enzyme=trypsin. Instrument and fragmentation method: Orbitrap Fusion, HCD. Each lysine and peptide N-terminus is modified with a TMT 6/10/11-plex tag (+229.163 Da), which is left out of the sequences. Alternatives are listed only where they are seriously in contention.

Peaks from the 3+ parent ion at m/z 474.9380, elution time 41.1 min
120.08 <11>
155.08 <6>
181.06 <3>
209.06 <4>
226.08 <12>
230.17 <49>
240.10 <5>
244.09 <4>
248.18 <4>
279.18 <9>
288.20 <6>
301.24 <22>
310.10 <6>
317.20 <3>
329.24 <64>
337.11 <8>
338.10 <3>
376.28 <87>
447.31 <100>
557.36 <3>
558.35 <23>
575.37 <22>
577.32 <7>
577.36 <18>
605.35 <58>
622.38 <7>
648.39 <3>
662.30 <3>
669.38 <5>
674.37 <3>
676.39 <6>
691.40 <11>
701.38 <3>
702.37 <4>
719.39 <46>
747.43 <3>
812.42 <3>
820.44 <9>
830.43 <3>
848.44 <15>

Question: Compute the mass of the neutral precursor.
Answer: 1421.792 Da, the result of (m/z minus 1.00728) times 3.

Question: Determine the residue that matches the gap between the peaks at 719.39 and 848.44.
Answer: That is a gap of 129.05, so it matches glutamate (E) (residue mass 129.04).

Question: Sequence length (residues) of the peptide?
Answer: The peptide has 8 residues.

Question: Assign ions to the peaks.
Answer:
  376.28 y1+
  447.31 y2+
  575.37 y3+
  329.24 b1+
  605.35 b3+
  719.39 b4+
  848.44 b5+
  557.36 y3-H2O+
  558.35 y3-NH3+
  701.38 b4-H2O+
  702.37 b4-NH3+
  830.43 b5-H2O+
  301.24 a1+
  577.36 a3+
  691.40 a4+
  820.44 a5+
  226.08 EN-H2O internal
  244.09 EN internal
  120.08 imm. F
  230.17 tag ion

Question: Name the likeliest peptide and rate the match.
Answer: VFENEQAK
Confidence in the match: 99%
Not ruled out: none close

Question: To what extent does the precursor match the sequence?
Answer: Theoretical m/z 474.9380; mass error +0.1 ppm.